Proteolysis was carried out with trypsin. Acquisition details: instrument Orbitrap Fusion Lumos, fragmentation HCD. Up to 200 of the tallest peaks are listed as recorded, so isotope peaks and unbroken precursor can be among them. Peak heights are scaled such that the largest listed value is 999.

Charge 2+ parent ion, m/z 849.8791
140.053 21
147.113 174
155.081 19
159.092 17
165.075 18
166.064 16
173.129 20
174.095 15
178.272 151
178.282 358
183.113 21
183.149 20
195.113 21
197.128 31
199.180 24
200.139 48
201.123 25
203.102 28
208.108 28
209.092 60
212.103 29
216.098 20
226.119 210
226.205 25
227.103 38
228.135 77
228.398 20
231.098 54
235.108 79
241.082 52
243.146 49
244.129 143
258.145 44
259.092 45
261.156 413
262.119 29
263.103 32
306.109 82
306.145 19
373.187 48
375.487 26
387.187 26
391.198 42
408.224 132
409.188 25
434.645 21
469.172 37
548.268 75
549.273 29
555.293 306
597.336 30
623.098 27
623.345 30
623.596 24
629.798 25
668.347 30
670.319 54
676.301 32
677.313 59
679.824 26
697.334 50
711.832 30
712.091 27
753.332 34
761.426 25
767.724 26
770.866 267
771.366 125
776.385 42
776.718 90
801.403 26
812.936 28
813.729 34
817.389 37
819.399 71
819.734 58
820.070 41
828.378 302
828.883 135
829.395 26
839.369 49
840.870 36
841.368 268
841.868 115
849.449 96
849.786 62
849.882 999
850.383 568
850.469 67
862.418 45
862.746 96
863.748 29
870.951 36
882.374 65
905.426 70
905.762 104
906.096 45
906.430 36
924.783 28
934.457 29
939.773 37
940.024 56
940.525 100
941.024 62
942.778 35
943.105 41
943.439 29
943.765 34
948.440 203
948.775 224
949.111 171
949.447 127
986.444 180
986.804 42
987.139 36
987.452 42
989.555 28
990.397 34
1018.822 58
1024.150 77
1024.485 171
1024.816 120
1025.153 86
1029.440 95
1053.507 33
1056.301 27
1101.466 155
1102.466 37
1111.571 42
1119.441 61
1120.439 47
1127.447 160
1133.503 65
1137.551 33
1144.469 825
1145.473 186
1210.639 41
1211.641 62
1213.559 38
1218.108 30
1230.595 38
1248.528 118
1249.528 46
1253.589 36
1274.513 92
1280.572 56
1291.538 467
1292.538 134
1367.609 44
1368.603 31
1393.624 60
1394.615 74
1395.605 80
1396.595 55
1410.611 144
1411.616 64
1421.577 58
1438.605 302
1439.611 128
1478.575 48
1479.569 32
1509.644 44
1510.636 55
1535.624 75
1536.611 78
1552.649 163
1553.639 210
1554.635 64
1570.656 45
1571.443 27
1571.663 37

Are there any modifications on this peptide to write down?
Yes. Reportable: carbamylation on the N-terminus.

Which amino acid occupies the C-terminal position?
K, that is, lysine.

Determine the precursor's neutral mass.
Multiplying (m/z − 1.00728) by 2 gives a neutral mass of 1697.744 Da.

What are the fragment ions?
- y1, 147.113
- y2, 261.156
- y3, 408.224
- y4, 555.293
- y5, 670.319
- y6, 817.389
- y9, 1230.595
- y10++, 697.334
- y11++, 770.866
- b2, 306.109
- b3, 469.172
- b5, 753.332
- b6, 882.374
- b7, 1029.440
- b8, 1144.469
- b9, 1291.538
- b10, 1438.605
- b11, 1552.649
- y2-H2O, 243.146
- y2-NH3, 244.129
- y3-NH3, 391.198
- y9-NH3, 1213.559
- b8-NH3, 1127.447
- b9-NH3, 1274.513
- b10-NH3, 1421.577
- b11-NH3, 1535.624
- a10, 1410.611
- precursor-H2O++, 840.870
- precursor-NH3++, 841.368
- precursor++, 849.882
- int FD-CO, 235.108
- int FN, 262.119
- int FD, 263.103
- int FFN, 409.188
- y11++ isotope, 771.366
- precursor-NH3++ isotope, 841.868
- precursor++ isotope, 850.383
- b8 isotope, 1145.473
- b9 isotope, 1292.538
- a10 isotope, 1411.616
- b10 isotope, 1439.611
- b11 isotope, 1553.639
- b11 2nd isotope, 1554.635

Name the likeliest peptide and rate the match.
- [+43.0058]-DFYQREFDFFNK: 0.85

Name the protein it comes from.
Putative inactive phosphatidylinositol 4-kinase alpha-like protein P1 (PI4KAP1, Q8N8J0, Homo sapiens), residues 196 to 207; it is shared, with other genes numbering 2.